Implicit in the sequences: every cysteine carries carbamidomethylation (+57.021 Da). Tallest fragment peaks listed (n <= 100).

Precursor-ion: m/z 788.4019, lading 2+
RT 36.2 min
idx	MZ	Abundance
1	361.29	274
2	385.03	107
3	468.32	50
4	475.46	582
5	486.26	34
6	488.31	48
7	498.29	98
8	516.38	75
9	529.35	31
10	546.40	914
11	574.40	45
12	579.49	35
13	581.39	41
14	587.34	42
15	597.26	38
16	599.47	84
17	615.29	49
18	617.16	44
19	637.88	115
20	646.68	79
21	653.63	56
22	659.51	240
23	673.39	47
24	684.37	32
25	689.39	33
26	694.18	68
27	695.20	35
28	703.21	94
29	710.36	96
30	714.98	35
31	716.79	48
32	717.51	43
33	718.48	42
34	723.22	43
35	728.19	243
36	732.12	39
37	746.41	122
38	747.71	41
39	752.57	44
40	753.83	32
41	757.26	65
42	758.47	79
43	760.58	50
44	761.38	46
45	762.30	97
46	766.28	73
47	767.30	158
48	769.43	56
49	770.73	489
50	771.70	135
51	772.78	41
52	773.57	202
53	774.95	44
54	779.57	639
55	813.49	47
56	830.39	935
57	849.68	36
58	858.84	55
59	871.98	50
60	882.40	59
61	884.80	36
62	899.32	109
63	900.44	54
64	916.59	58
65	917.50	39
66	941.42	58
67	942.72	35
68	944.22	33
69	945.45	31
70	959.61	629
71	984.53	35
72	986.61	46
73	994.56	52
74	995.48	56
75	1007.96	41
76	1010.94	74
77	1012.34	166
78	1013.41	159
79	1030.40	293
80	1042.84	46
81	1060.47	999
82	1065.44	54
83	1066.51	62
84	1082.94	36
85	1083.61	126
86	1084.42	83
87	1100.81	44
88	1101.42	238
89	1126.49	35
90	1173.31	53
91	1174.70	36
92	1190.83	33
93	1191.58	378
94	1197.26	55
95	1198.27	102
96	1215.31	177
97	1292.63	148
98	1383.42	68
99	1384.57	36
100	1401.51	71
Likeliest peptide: LGLTMTEGNIANWR
Estimated probability: 0.99
Order not shown by the fragments: L1-L3, W13-R14
Matched peaks: y2 at 361.29, b4 at 385.03, y3 at 475.46, a5 at 488.31, b5-H2O at 498.29, b5 at 516.38, y4-NH3 at 529.35, y4 at 546.40, b6-H2O at 599.47, y11-H2O++ at 637.88, y5 at 659.51, b7-H2O at 728.19, b7 at 746.41, y6 at 773.57, parent-H2O++ at 779.57, y7-NH3 at 813.49, y7 at 830.39, b9-H2O at 899.32, y8-H2O at 941.42, y8 at 959.61, b10-H2O at 1012.34, b10 at 1030.40, y9 at 1060.47, b11-H2O at 1083.61, b11-H2O iso1 at 1084.42, b11 at 1101.42, y10 at 1191.58, y11 at 1292.63

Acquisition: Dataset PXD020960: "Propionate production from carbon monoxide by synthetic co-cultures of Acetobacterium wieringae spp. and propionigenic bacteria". The study's record names Acetobacterium wieringae and Anaerotignum neopropionicum DSM 3847. Sample details: strain: Acetobacterium wieringae strain JM + Anaerotignum neopropionicum DSM 3847; material: cell pellet; treatment: carbon monoxide with 20 mM acetate; medium: basal medium with 1 mM formate, 0.1 g/L yeast extract, 20 mM acetate, CO/N2/CO2 (50:30:20) headspace; time: day 4; extract: SDS lysate, in-gel trypsin digest; fraction: gel slice 2. The enzyme used for digestion was trypsin. Precursors were fragmented using CID; instrument: LTQ Orbitrap. Fragment tolerance: 0.5 m/z.